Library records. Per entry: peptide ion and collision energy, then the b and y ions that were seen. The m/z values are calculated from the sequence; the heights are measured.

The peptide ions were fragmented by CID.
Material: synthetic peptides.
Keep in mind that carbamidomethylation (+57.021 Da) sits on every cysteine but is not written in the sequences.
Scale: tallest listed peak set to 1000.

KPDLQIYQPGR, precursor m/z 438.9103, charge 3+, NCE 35
165.100 = 87 <y3++> / 171.095 = 2 <b3++> / 175.119 = 13 <y1> / 226.155 = 9 <b2> / 229.130 = 25 <y4++> /
232.140 = 31 <y2> / 291.666 = 192 <b5++> / 310.661 = 278 <y5++> / 329.193 = 1000 <y3> / 341.182 = 6 <b3> /
348.208 = 168 <b6++> / 367.203 = 71 <y6++> / 429.740 = 392 <b7++> / 431.233 = 13 <y7++> / 454.266 = 47 <b4> /
457.252 = 602 <y4> / 487.775 = 10 <y8++> / 493.769 = 857 <b8++> / 542.295 = 16 <b9++> / 545.288 = 8 <y9++> /
570.806 = 4 <b10++> / 582.325 = 265 <b5> / 593.814 = 8 <y10++> / 620.315 = 269 <y5> / 695.409 = 416 <b6> /
733.399 = 53 <y6> / 858.472 = 61 <b7> / 986.531 = 37 <b8>

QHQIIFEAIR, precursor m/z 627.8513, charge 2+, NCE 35
266.125 = 148 <b2> / 288.203 = 78 <y2> / 318.179 = 2 <y5++> / 359.240 = 242 <y3> / 384.214 = 73 <b6++> /
394.183 = 124 <b3> / 431.263 = 12 <y7++> / 448.735 = 5 <b7++> / 484.253 = 6 <b8++> / 488.283 = 321 <y4> /
495.293 = 49 <y8++> / 507.267 = 100 <b4> / 540.795 = 18 <b9++> / 563.822 = 164 <y9++> / 635.351 = 897 <y5> /
748.435 = 1000 <y6> / 767.420 = 39 <b6> / 861.519 = 549 <y7> / 896.462 = 42 <b7> / 967.500 = 22 <b8> /
989.578 = 907 <y8> / 1080.584 = 58 <b9> / 1126.637 = 10 <y9>

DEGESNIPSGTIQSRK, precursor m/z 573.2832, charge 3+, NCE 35
245.077 = 165 <b2> / 259.656 = 1 <y4++> / 302.098 = 36 <b3> / 303.214 = 6 <y2> / 366.722 = 5 <y6++> /
390.246 = 2 <y3> / 395.233 = 10 <y7++> / 431.141 = 102 <b4> / 438.749 = 6 <y8++> / 487.275 = 239 <y9++> /
518.173 = 14 <b5> / 518.305 = 14 <y4> / 543.817 = 95 <y10++> / 600.838 = 137 <y11++> / 631.389 = 1 <y5> /
632.216 = 11 <b6> / 644.354 = 738 <y12++> / 708.876 = 112 <y13++> / 737.386 = 1000 <y14++> / 745.300 = 33 <b7> /
786.368 = 10 <b15++> / 789.458 = 2 <y7> / 842.353 = 2 <b8> / 876.490 = 1 <y8> / 929.385 = 1 <b9> /
973.543 = 8 <y9> / 986.406 = 2 <b10> / 1087.454 = 1 <b11> / 1200.538 = 1 <b12> / 1200.670 = 1 <y11>

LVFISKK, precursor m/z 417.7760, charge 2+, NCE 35
147.113 = 20 <y1> / 213.160 = 241 <b2> / 275.208 = 6 <y2> / 311.700 = 75 <y5++> / 360.228 = 52 <b3> /
361.234 = 29 <y6++> / 362.240 = 63 <y3> / 473.312 = 18 <b4> / 475.324 = 110 <y4> / 560.344 = 15 <b5> /
622.392 = 1000 <y5> / 688.439 = 13 <b6> / 721.461 = 36 <y6>

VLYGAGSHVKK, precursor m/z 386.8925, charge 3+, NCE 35
138.108 = 1 <y2++> / 147.113 = 4 <y1> / 213.160 = 176 <b2> / 256.171 = 1 <y4++> / 275.208 = 2 <y2> /
299.687 = 2 <y5++> / 328.198 = 6 <y6++> / 363.716 = 7 <y7++> / 374.276 = 4 <y3> / 376.223 = 20 <b3> /
392.227 = 6 <y8++> / 393.201 = 2 <b8++> / 433.245 = 1 <b4> / 442.735 = 2 <b9++> / 473.759 = 1000 <y9++> /
504.282 = 1 <b5> / 506.782 = 6 <b10++> / 511.335 = 2 <y4> / 530.301 = 113 <y10++> / 598.367 = 1 <y5> /
648.335 = 1 <b7> / 655.389 = 2 <y6> / 726.426 = 1 <y7> / 783.447 = 1 <y8>

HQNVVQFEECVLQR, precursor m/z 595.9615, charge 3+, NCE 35
175.119 = 104 <y1> / 208.634 = 2 <y3++> / 240.122 = 16 <b4++> / 258.169 = 18 <y4++> / 289.656 = 112 <b5++> /
303.178 = 483 <y2> / 338.184 = 80 <y5++> / 353.685 = 73 <b6++> / 380.168 = 16 <b3> / 402.705 = 47 <y6++> /
416.262 = 386 <y3> / 427.219 = 180 <b7++> / 467.227 = 59 <y7++> / 479.236 = 218 <b4> / 491.741 = 281 <b8++> /
515.330 = 161 <y4> / 540.761 = 223 <y8++> / 556.262 = 225 <b9++> / 578.305 = 455 <b5> / 604.790 = 14 <y9++> /
636.277 = 233 <b10++> / 654.324 = 33 <y10++> / 675.361 = 295 <y5> / 685.812 = 756 <b11++> / 703.858 = 19 <y11++> /
706.363 = 411 <b6> / 742.354 = 965 <b12++> / 804.403 = 330 <y6> / 806.383 = 1000 <b13++> / 824.909 = 15 <y13++> /
853.432 = 130 <b7> / 933.446 = 108 <y7> / 982.474 = 86 <b8> / 1080.514 = 92 <y8> / 1111.517 = 47 <b9> /
1208.573 = 11 <y9> / 1271.547 = 8 <b10> / 1370.616 = 2 <b11> / 1483.700 = 2 <b12>

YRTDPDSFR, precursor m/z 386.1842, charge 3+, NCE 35
161.597 = 1 <y2++> / 175.119 = 20 <y1> / 205.113 = 37 <y3++> / 211.113 = 2 <b3++> / 262.627 = 3 <y4++> /
268.627 = 450 <b4++> / 311.153 = 614 <y5++> / 317.153 = 87 <b5++> / 320.172 = 49 <b2> / 322.187 = 88 <y2> /
368.667 = 32 <y6++> / 374.667 = 1000 <b6++> / 409.219 = 415 <y3> / 418.183 = 136 <b7++> / 421.219 = 16 <b3> /
491.717 = 4 <b8++> / 497.241 = 8 <y8++> / 524.246 = 85 <y4> / 536.246 = 604 <b4> / 621.299 = 83 <y5> /
633.299 = 14 <b5> / 736.326 = 1 <y6> / 748.326 = 20 <b6> / 835.358 = 1 <b7> / 837.374 = 1 <y7> /
982.427 = 1 <b8>

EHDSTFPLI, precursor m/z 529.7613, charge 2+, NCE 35
235.088 = 2 <b4++> / 245.186 = 74 <y2> / 267.109 = 16 <b2> / 342.239 = 1000 <y3> / 359.146 = 3 <b6++> /
382.136 = 8 <b3> / 407.672 = 324 <b7++> / 464.214 = 501 <b8++> / 465.240 = 9 <y8++> / 469.168 = 8 <b4> /
489.307 = 86 <y4> / 570.215 = 44 <b5> / 590.355 = 7 <y5> / 717.284 = 901 <b6> / 792.414 = 7 <y7> /
814.337 = 89 <b7> / 927.421 = 293 <b8> / 929.473 = 6 <y8>

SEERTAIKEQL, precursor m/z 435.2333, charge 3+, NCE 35
132.102 = 28 <y1> / 217.082 = 276 <b2> / 251.616 = 9 <b4++> / 259.153 = 5 <y4++> / 260.160 = 5 <y2> /
302.140 = 33 <b5++> / 315.695 = 45 <y5++> / 337.659 = 332 <b6++> / 346.124 = 15 <b3> / 351.213 = 32 <y6++> /
389.203 = 11 <y3> / 394.201 = 89 <b7++> / 401.737 = 28 <y7++> / 458.248 = 19 <b8++> / 479.788 = 71 <y8++> /
502.226 = 67 <b4> / 517.298 = 129 <y4> / 522.770 = 37 <b9++> / 544.309 = 1000 <y9++> / 586.799 = 775 <b10++> /
603.273 = 20 <b5> / 608.830 = 59 <y10++> / 630.382 = 249 <y5> / 674.310 = 72 <b6> / 701.419 = 16 <y6> /
787.394 = 64 <b7> / 802.467 = 3 <y7> / 915.489 = 2 <b8> / 1044.532 = 1 <b9>

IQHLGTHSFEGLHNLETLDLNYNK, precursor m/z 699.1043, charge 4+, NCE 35
242.150 = 65 <b2> / 261.156 = 17 <y2> / 263.145 = 5 <b7+++> / 269.635 = 7 <y4++> / 275.161 = 1 <b5++> /
326.177 = 6 <y5++> / 379.209 = 40 <b3> / 383.690 = 10 <y6++> / 384.193 = 16 <b10+++> / 394.214 = 33 <b7++> /
403.200 = 6 <b11+++> / 424.219 = 49 <y3> / 440.232 = 25 <y7++> / 486.581 = 79 <b13+++> / 490.756 = 29 <y8++> /
492.293 = 55 <b4> / 511.264 = 40 <b9++> / 529.611 = 10 <y13+++> / 538.262 = 93 <y4> / 548.618 = 3 <y14+++> /
549.314 = 11 <b5> / 555.277 = 10 <y9++> / 562.290 = 229 <b15+++> / 575.786 = 22 <b10++> / 591.632 = 6 <y15+++> /
604.296 = 23 <b11++> / 611.819 = 7 <y10++> / 638.987 = 342 <b17+++> / 650.362 = 19 <b6> / 651.346 = 136 <y5> /
660.838 = 36 <b12++> / 668.841 = 22 <y11++> / 669.665 = 14 <y17+++> / 715.352 = 215 <y18+++> / 766.373 = 277 <y6> /
787.421 = 34 <b7> / 790.733 = 19 <b21+++> / 822.423 = 64 <y14++> / 842.931 = 92 <b15++> / 851.422 = 1000 <y22+++> /
874.453 = 2 <b8> / 879.457 = 113 <y7> / 894.109 = 43 <y23+++> / 957.977 = 145 <b17++> / 980.505 = 190 <y8> /
1014.518 = 21 <b18++> / 1072.524 = 146 <y18++> / 1109.547 = 165 <y9> / 1123.048 = 4 <y19++> / 1150.564 = 6 <b10> /
1185.595 = 41 <b21++> / 1207.585 = 3 <b11> / 1222.631 = 42 <y10> / 1267.127 = 5 <b22++> / 1320.670 = 9 <b12> /
1336.674 = 19 <y11> / 1473.733 = 2 <y12>

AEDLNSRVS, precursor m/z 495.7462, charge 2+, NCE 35
201.087 = 288 <b2> / 205.118 = 102 <y2> / 281.651 = 2 <y5++> / 316.114 = 294 <b3> / 338.193 = 3 <y6++> /
361.219 = 92 <y3> / 393.691 = 190 <b7++> / 395.706 = 30 <y7++> / 429.198 = 850 <b4> / 443.225 = 1000 <b8++> /
448.251 = 290 <y4> / 460.228 = 31 <y8++> / 543.241 = 110 <b5> / 562.294 = 588 <y5> / 630.273 = 36 <b6> /
675.378 = 172 <y6> / 786.374 = 371 <b7> / 790.405 = 646 <y7> / 885.442 = 116 <b8> / 919.448 = 4 <y8>

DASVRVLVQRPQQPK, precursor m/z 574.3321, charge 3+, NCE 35
187.071 = 18 <b2> / 244.166 = 136 <y2> / 265.140 = 3 <b5++> / 274.103 = 9 <b3> / 299.171 = 15 <y5++> /
314.674 = 10 <b6++> / 371.216 = 11 <b7++> / 372.224 = 14 <y3> / 373.172 = 10 <b4> / 377.222 = 10 <y6++> /
420.751 = 13 <b8++> / 441.251 = 17 <y7++> / 484.780 = 3 <b9++> / 490.785 = 29 <y8++> / 500.283 = 5 <y4> /
529.273 = 26 <b5> / 547.327 = 84 <y9++> / 562.830 = 295 <b10++> / 596.862 = 36 <y10++> / 597.336 = 152 <y5> /
611.357 = 26 <b11++> / 628.341 = 49 <b6> / 675.386 = 338 <b12++> / 724.446 = 32 <y12++> / 739.415 = 1000 <b13++> /
741.425 = 98 <b7> / 753.437 = 32 <y6> / 767.962 = 146 <y13++> / 787.942 = 34 <b14++> / 803.481 = 24 <y14++> /
840.494 = 43 <b8> / 881.495 = 25 <y7> / 968.552 = 17 <b9> / 980.564 = 12 <y8> / 1093.648 = 7 <y9> /
1124.653 = 5 <b10> / 1221.706 = 1 <b11>

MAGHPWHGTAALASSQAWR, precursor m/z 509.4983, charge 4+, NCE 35
175.119 = 73 <y1> / 181.103 = 88 <y2++> / 199.086 = 9 <b4++> / 203.085 = 32 <b2> / 216.621 = 61 <y3++> /
260.106 = 17 <b3> / 273.124 = 8 <b7+++> / 280.651 = 47 <y4++> / 292.131 = 2 <b8+++> / 324.167 = 133 <y5++> /
361.198 = 406 <y2> / 367.683 = 171 <y6++> / 373.171 = 19 <b11+++> / 397.165 = 11 <b4> / 403.201 = 86 <y7++> /
409.182 = 36 <b7++> / 432.235 = 662 <y3> / 434.545 = 549 <b13+++> / 452.565 = 66 <y13+++> / 459.743 = 57 <y8++> /
463.556 = 264 <b14+++> / 488.216 = 123 <b9++> / 492.566 = 312 <b15+++> / 494.218 = 126 <b5> / 495.262 = 77 <y9++> /
523.735 = 325 <b10++> / 546.943 = 38 <y15+++> / 559.253 = 1000 <b11++> / 560.294 = 419 <y4> / 581.304 = 22 <y11++> /
592.629 = 28 <y16+++> / 609.815 = 31 <y12++> / 615.795 = 624 <b12++> / 647.326 = 171 <y5> / 651.314 = 826 <b13++> /
678.344 = 13 <y13++> / 680.297 = 24 <b6> / 694.830 = 398 <b14++> / 734.358 = 109 <y6> / 738.346 = 60 <b15++> /
771.384 = 18 <y14++> / 802.375 = 113 <b16++> / 805.395 = 25 <y7> / 817.356 = 15 <b7> / 874.378 = 2 <b8> /
916.951 = 2 <y17++> / 918.479 = 4 <y8> / 930.934 = 1 <b18++> / 1117.500 = 1 <b11>